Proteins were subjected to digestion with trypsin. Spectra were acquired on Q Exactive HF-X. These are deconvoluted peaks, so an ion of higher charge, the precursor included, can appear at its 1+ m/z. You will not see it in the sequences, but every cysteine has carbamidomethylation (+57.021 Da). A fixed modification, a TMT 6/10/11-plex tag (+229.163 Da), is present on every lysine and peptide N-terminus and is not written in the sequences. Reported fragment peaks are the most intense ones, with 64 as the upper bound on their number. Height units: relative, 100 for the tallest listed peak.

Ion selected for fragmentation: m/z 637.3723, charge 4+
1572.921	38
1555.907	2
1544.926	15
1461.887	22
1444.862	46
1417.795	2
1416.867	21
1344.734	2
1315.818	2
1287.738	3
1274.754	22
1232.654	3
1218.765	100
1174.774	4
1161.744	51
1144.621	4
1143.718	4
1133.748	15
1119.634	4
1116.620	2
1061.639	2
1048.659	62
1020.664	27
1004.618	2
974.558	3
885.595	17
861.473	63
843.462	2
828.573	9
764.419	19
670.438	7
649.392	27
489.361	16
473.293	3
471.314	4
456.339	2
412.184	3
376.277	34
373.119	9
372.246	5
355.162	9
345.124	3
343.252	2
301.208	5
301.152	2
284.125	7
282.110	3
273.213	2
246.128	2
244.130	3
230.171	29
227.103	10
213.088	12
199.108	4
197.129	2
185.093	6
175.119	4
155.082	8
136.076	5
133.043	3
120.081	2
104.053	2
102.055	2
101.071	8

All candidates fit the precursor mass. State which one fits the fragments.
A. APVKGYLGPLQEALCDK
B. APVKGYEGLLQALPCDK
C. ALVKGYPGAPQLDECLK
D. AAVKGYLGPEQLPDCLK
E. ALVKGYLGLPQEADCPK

Selected: D, AAVKGYLGPEQLPDCLK.

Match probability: 0.99
Marked peaks: {"101.071": "imm(Q)", "102.055": "imm(E)", "133.043": "imm(C(cam))", "136.076": "imm(Y)", "155.082": "int(GP)", "185.093": "int(PD-CO)", "199.108": "int(PE-CO)", "213.088": "int(PD)", "227.103": "int(PE)", "230.171": "tag ion", "273.213": "a1", "284.125": "int(GPE)", "301.208": "b1", "355.162": "int(PEQ)", "372.246": "b2", "373.119": "int(PDC)", "376.277": "y1", "412.184": "int(GPEQ)", "471.314": "b3", "489.361": "y2", "649.392": "y3", "764.419": "y4", "828.573": "b4", "843.462": "y5-H2O", "861.473": "y5", "885.595": "b5", "974.558": "y6", "1020.664": "a6", "1048.659": "b6", "1133.748": "a7", "1161.744": "b7", "1218.765": "b8", "1315.818": "b9", "1416.867": "a10", "1444.862": "b10", "1544.926": "a11", "1572.921": "b11"}